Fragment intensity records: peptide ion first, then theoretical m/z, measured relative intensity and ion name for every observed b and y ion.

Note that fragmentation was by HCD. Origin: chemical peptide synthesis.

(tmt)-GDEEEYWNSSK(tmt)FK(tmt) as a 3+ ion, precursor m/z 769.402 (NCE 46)
287.19(13) "b1";
376.28(37) "y1";
402.22(72) "b2";
440.80(1) "y3++";
484.32(3) "y4++";
523.34(35) "y2";
527.84(2) "y5++";
531.26(48) "b3";
584.86(1) "y6++";
660.30(70) "b4";
677.90(3) "y7++";
789.35(100) "b5";
880.60(2) "y3";
952.41(38) "b6";
967.63(3) "y4";
1054.67(4) "y5";
1138.49(7) "b7";
1168.71(4) "y6";
1252.53(7) "b8";
1339.56(2) "b9";
1426.60(3) "b10"

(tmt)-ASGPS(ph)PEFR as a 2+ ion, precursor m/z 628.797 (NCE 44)
175.12(100) "y1";
301.21(36) "b1";
322.19(99) "y2";
388.24(36) "b2";
445.26(71) "b3";
451.23(2) "y3";
542.31(5) "b4";
548.28(40) "y4"

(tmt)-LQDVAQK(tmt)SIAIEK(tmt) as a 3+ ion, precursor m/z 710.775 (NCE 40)
343.25(47) "b1";
376.28(57) "y1";
471.31(20) "b2";
505.32(42) "y2";
586.34(100) "b3";
618.40(29) "y3";
621.38(23) "b7++";
623.91(11) "y7++";
664.90(41) "b8++";
685.41(26) "b4";
687.94(10) "y8++";
689.44(50) "y4";
721.44(23) "b9++";
723.46(17) "y9++";
756.45(28) "b5";
756.96(39) "b10++";
772.99(29) "y10++";
802.52(23) "y5";
813.50(12) "b11++";
830.51(10) "y11++";
878.02(19) "b12++";
884.50(25) "b6";
889.56(36) "y6";
894.54(20) "y12++"

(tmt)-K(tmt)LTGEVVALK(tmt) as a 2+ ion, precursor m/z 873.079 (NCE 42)
376.28(100) "y1";
489.36(44) "y2";
494.32(33) "b5++";
543.85(24) "b6++";
560.40(54) "y3";
587.43(100) "b1";
628.90(6) "b8++";
659.47(21) "y4";
700.51(27) "b2";
801.56(16) "b3";
858.58(12) "b4";
887.58(5) "y6";
944.60(12) "y7";
987.62(72) "b5";
1045.65(9) "y8";
1086.69(40) "b6";
1158.73(14) "y9";
1185.76(36) "b7";
1256.80(21) "b8";
1369.88(9) "b9"

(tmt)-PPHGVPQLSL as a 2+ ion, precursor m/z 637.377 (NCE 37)
110.07(2) "H immonium";
132.10(4) "y1";
219.13(15) "y2";
327.22(2) "b1";
332.22(2) "y3";
359.22(67) "b5++";
407.74(8) "b6++";
424.28(2) "b2";
460.28(4) "y4";
471.77(45) "b7++";
528.31(4) "b8++";
557.33(14) "y5";
561.33(16) "b3";
571.83(1) "b9++";
618.36(63) "b4";
717.42(100) "b5";
942.54(8) "b7";
1055.62(1) "b8"

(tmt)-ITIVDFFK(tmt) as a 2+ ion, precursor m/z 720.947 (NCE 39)
343.25(100) "b1";
376.28(61) "y1";
444.30(70) "b2";
523.34(28) "y2";
557.39(38) "b3";
656.45(22) "b4";
670.41(61) "y3";
771.48(50) "b5";
785.44(26) "y4";
884.51(23) "y5";
918.55(11) "b6";
997.59(10) "y6";
1065.62(5) "b7";
1098.64(24) "y7"

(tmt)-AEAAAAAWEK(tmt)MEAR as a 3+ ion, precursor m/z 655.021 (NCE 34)
175.12(40) "y1";
246.16(100) "y2";
301.21(18) "b1";
375.20(3) "y3";
430.25(17) "b2";
432.25(30) "y5++";
496.77(4) "y6++";
501.29(15) "b3";
506.24(4) "y4";
572.32(22) "b4";
589.81(11) "y7++";
625.33(7) "y8++";
643.36(34) "b5";
660.85(7) "y9++";
696.37(7) "y10++";
714.40(24) "b6";
729.41(21) "b10++";
731.89(6) "y11++";
767.41(16) "y12++";
785.44(28) "b7";
794.93(10) "b11++";
831.93(16) "y13++";
859.45(67) "b12++";
863.50(4) "y5";
894.97(26) "b13++";
971.51(2) "b8";
992.54(5) "y6";
1100.56(4) "b9";
1178.62(4) "y7";
1249.66(2) "y8";
1320.69(2) "y9";
1391.73(2) "y10"

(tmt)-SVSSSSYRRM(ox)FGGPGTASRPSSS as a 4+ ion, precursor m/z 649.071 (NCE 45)
106.05(20) "y1";
193.08(19) "y2";
317.20(44) "b1";
377.17(64) "y4";
413.89(32) "b9+++";
416.27(54) "b2";
473.73(10) "y10++";
503.30(65) "b3";
533.27(24) "y5";
542.29(20) "b8++";
590.33(43) "b4";
620.30(70) "y6";
677.37(18) "b5";
691.34(98) "y7";
764.40(25) "b6";
792.38(85) "y8";
849.41(100) "y9";
927.46(11) "b7";
946.46(36) "y10";
1003.48(16) "y11";
1060.50(16) "y12";
1207.57(12) "y13"

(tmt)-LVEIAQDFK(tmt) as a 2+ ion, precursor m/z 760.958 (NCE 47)
343.25(100) "b1";
376.28(25) "y1";
442.32(44) "b2";
523.34(37) "y2";
571.37(75) "b3";
638.37(6) "y3";
684.45(14) "b4";
755.49(7) "b5";
766.43(4) "y4";
837.47(6) "y5";
883.55(1) "b6";
950.55(2) "y6";
998.57(5) "b7";
1079.59(1) "y7"

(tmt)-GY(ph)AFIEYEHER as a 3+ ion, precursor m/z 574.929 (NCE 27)
175.12(9) "y1";
221.11(10) "y3++";
285.64(3) "y4++";
304.16(10) "y2";
367.17(35) "y5++";
431.69(37) "y6++";
441.22(25) "y3";
488.23(26) "y7++";
530.22(3) "b2";
561.76(2) "y8++";
570.26(34) "y4";
601.26(36) "b3";
710.31(4) "b9++";
733.33(53) "y5";
748.33(100) "b4";
774.83(6) "b10++";
861.41(28) "b5";
862.37(59) "y6";
975.45(6) "y7";
990.45(20) "b6";
1153.52(1) "b7";
1282.56(2) "b8"